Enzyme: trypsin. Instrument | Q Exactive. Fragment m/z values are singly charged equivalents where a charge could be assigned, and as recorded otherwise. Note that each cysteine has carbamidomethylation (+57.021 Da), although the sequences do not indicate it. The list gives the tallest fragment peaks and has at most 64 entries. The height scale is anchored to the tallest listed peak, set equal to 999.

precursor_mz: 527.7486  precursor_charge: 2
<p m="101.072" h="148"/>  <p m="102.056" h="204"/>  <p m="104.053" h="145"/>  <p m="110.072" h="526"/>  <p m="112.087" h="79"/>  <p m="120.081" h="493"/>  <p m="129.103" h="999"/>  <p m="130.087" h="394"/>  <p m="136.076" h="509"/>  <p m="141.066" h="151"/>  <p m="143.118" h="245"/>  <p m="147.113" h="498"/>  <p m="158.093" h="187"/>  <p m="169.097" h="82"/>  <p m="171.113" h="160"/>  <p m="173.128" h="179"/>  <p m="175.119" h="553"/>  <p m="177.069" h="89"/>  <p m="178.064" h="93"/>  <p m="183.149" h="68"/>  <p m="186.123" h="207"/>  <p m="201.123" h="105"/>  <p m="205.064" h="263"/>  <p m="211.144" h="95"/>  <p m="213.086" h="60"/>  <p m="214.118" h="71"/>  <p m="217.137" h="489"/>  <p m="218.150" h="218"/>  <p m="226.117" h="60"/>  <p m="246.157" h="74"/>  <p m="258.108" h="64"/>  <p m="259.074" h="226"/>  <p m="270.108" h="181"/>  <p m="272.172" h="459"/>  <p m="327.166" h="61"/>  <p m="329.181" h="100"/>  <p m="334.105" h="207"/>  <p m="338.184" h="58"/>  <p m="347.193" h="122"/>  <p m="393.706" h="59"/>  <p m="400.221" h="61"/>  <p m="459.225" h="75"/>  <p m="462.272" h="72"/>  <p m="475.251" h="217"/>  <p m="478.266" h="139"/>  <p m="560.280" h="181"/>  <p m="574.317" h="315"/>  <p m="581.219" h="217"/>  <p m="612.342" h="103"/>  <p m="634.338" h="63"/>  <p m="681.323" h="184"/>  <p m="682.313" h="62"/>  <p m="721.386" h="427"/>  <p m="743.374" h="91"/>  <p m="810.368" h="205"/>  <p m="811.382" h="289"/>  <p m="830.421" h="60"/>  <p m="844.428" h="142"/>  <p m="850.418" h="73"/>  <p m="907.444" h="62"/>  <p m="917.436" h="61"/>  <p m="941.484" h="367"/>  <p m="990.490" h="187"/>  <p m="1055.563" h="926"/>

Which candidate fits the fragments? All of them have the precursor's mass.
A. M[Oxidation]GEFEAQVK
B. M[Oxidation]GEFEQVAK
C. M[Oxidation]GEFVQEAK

The answer is M[Oxidation]GEFVQEAK, option C. b and y ions matched in the spectrum: 7 for A, 8 for B and 10 for C.

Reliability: near certain, 99%
Peak annotations: y1 at 147.113; y2 at 218.150; y3 at 347.193; y4 at 475.251; y5 at 574.317; y6 at 721.386; y7 at 850.418; y8 at 907.444; b2 at 205.064; b3 at 334.105; y1-H2O at 129.103; y1-NH3 at 130.087; y2-NH3 at 201.123; y3-H2O at 329.181; b2-CH4SO at 141.066; b3-CH4SO at 270.108; a2 at 177.069; Q immonium at 101.072; E immonium at 102.056; M immonium at 104.053; F immonium at 120.081